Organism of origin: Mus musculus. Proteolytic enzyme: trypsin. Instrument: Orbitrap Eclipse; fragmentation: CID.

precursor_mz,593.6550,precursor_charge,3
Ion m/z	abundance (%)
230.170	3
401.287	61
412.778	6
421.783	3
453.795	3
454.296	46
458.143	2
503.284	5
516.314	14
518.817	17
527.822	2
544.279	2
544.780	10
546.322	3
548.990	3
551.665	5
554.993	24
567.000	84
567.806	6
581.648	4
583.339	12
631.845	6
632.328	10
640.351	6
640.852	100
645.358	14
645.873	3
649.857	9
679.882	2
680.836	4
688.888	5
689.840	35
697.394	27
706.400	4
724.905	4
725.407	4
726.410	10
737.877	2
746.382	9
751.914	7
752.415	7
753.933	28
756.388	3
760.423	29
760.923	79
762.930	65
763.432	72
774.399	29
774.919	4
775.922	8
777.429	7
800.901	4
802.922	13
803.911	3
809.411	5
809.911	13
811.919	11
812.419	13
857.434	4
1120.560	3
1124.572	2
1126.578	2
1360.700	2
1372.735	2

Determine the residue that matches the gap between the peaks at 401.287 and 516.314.
Gap: 115.027 | Match: aspartate (D) | Residue mass: 115.027

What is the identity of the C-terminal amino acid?
That is arginine (R).

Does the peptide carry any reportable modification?
Yes, as follows: a TMTpro tag on the N-terminus, a TMTpro tag on K2 and phosphorylation on T3.

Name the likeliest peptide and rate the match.
(+304.21)-SK(+304.21)T(+79.97)EEDILR, 0.95

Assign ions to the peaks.
401.287 -> y3; 412.778 -> b2++; 454.296 -> b3-H3PO4++; 503.284 -> b3++; 516.314 -> y4; 518.817 -> b4-H3PO4++; 567.806 -> b4++; 583.339 -> b5-H3PO4++; 632.328 -> b5++; 640.852 -> b6-H3PO4++; 645.358 -> y5; 680.836 -> b6-H2O++; 689.840 -> b6++; 697.394 -> b7-H3PO4++; 746.382 -> b7++; 753.933 -> b8-H3PO4++; 756.388 -> y6-H2O; 774.399 -> y6; 802.922 -> b8++; 857.434 -> y7-H3PO4

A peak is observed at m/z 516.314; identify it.
m/z 516.314 represents y4, namely the last 4 residues (DILR), charge 1+.

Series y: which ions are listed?
y3, y4, y5 and y6.

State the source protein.
AP1AR (Ap1ar, E9PYF7), residues 223 to 231.

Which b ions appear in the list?
b2, b3, b4, b5, b6, b7 and b8.